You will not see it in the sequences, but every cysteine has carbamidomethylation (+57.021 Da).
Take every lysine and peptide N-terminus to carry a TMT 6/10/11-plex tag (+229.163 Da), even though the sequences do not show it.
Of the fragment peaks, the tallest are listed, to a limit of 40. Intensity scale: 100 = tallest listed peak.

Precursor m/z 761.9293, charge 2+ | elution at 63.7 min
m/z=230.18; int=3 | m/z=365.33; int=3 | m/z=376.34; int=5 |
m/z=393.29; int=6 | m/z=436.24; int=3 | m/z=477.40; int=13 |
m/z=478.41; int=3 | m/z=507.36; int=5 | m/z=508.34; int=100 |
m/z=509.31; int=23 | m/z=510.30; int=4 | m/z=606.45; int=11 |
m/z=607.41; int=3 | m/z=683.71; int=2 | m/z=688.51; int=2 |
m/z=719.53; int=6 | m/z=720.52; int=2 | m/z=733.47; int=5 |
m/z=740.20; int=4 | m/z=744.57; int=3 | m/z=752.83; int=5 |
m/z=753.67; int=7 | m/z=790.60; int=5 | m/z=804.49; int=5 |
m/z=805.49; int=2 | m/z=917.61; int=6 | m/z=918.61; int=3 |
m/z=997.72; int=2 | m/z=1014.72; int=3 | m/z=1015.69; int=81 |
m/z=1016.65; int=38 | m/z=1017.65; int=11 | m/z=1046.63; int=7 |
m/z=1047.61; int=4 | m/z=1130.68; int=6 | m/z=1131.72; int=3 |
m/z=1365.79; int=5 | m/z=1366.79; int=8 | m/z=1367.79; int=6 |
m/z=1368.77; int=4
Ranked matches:
#1 YDPQAIETK (prob. 0.99)
Modifications: only the fixed ones; Formula: C63[13C]8H113N13[15N]2O21; Monoisotopic mass: 1521.8445 Da; Error: -0.3 ppm; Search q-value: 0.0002; Measured neutral mass: 1521.844 Da; Residues the ladder does not order: P3-Q4
Interpreted peaks: 376.34 -> y1, 477.40 -> y2, 606.45 -> y3, 719.53 -> y4, 790.60 -> y5, 1015.69 -> y7, 393.29 -> b1, 508.34 -> b2, 733.47 -> b4, 804.49 -> b5, 917.61 -> b6, 1046.63 -> b7, 997.72 -> y7-H2O, 365.33 -> a1, 478.41 -> y2 iso1, 509.31 -> b2 iso1, 607.41 -> y3 iso1, 720.52 -> y4 iso1, 805.49 -> b5 iso1, 1016.65 -> y7 iso1, 1047.61 -> b7 iso1

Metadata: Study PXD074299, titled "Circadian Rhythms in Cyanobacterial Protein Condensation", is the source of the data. Organism: Synechococcus elongatus PCC 7942 = FACHB-805. Conditions of this sample: strain: PCC 7942; time: dawn; extract: soluble supernatant fraction. Protease: trypsin. Instrument used: Orbitrap Fusion Lumos. Fragmentation used: CID. Fragment m/z values are accurate only to about 0.5.